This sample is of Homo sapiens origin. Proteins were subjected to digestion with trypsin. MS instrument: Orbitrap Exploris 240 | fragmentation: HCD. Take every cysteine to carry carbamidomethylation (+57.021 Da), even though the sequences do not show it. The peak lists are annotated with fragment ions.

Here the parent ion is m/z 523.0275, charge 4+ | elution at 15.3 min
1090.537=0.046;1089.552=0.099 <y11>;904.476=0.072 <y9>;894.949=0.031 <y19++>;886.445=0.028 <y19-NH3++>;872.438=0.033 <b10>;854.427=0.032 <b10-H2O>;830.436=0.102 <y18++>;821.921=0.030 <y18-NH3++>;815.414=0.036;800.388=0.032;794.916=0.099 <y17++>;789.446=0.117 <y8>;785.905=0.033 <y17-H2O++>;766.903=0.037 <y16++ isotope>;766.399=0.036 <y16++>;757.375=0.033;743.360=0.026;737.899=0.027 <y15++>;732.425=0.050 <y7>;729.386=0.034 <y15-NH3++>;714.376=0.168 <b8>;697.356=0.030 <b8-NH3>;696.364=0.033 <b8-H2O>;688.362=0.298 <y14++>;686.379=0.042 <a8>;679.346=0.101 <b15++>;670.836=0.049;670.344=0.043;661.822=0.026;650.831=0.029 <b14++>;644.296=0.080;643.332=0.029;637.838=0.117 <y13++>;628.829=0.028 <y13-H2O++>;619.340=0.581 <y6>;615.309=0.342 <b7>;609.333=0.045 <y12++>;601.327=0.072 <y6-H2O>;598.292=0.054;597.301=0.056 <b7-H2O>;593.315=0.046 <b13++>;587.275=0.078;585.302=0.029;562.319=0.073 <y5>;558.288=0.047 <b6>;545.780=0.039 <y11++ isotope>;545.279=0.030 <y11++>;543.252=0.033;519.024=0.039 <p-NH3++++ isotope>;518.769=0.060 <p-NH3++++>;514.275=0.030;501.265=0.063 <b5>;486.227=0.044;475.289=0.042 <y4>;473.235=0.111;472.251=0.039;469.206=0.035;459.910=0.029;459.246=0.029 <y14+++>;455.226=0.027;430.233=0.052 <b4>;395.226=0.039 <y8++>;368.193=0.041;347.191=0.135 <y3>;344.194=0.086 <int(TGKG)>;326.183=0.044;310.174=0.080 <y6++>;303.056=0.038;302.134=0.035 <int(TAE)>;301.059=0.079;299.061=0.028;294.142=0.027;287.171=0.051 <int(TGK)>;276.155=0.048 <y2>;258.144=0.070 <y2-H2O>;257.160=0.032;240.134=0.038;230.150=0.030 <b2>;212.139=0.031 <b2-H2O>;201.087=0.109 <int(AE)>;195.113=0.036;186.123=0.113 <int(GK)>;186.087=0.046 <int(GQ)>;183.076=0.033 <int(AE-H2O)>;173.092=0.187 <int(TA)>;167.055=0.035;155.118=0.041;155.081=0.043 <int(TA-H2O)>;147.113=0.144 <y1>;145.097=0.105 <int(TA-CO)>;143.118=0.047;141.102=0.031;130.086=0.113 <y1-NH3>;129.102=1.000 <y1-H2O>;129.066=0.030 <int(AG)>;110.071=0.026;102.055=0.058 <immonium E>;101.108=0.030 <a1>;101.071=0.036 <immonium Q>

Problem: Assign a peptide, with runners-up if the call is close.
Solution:
* KTAEAGGVTGKGQDGIGSKAEK - 0.99